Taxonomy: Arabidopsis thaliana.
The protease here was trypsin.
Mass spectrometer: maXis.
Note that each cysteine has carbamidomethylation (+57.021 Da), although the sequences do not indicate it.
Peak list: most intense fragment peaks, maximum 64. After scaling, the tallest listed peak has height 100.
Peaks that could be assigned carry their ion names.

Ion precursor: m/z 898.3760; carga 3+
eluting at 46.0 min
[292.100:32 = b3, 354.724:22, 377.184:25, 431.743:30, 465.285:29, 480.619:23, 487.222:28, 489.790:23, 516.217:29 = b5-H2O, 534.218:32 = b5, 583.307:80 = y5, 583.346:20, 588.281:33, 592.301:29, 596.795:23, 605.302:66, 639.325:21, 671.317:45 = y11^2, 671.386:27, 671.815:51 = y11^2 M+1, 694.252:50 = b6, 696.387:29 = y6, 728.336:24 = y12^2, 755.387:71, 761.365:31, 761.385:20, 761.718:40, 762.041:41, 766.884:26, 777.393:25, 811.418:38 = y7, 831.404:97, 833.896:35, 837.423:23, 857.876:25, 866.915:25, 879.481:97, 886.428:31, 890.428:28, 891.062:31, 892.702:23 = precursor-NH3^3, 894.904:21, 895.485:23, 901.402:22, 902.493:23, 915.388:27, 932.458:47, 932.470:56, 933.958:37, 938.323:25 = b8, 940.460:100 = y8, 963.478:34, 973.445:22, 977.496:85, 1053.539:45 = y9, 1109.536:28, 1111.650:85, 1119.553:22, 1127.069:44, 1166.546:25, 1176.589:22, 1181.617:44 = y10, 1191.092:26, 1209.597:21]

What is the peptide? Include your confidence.
GSM(ox)IECEDNWNCQLEDITYTAK
Certainty: 0.99

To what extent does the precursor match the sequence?
The m/z calculates to 898.3770, so the error is -1.1 ppm.

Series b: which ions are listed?
b3, b5, b6 and b8.